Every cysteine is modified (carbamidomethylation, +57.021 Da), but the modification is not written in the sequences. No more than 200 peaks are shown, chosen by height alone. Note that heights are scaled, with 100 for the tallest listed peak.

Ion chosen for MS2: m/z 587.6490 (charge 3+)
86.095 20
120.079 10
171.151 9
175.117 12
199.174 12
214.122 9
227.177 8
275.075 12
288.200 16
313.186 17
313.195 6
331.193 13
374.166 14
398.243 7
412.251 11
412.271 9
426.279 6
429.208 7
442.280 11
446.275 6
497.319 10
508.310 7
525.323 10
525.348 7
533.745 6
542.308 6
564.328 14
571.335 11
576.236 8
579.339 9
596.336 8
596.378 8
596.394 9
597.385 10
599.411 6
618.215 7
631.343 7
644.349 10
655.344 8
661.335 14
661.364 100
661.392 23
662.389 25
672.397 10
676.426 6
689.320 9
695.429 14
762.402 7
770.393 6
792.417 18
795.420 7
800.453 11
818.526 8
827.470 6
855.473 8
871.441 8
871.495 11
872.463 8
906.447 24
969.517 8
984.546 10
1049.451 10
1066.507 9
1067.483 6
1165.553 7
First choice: VVNVLAVCNMPFEIR
Conf.: almost certain
Mods: only the fixed ones
Elemental formula: C78H129N21O21S2
Calculated monoisotopic mass: 1759.9113 Da
Intensity explained: 44%
Backbone bonds with an ion: 10 of 14
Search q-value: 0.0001
Neutral mass: 1759.925 Da
Order not fixed by the main ion series: V1-N3, P11-E13
Ion assignments: [(86.095, "imm. L/I"), (120.079, "imm. F"), (171.151, "a2+"), (175.117, "y1+"), (288.200, "y2+"), (313.186, "b3+"), (331.193, "y5++"), (412.251, "b4+"), (508.310, "b5-NH3+"), (525.348, "b5+"), (533.745, "y8++"), (579.339, "b6-NH3+"), (596.378, "b6+"), (644.349, "y5-NH3+"), (661.364, "y5+"), (792.417, "y6+"), (855.473, "b8+"), (906.447, "y7+"), (969.517, "b9+"), (1049.451, "y8-NH3+"), (1165.553, "y9+")]

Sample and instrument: Organism of origin: Homo sapiens. Conditions of this sample: material: induced pluripotent stem cells; strain: 32R1-P32. Proteins were cut into peptides with trypsin. Tandem mass spectra were obtained on TripleTOF 5600.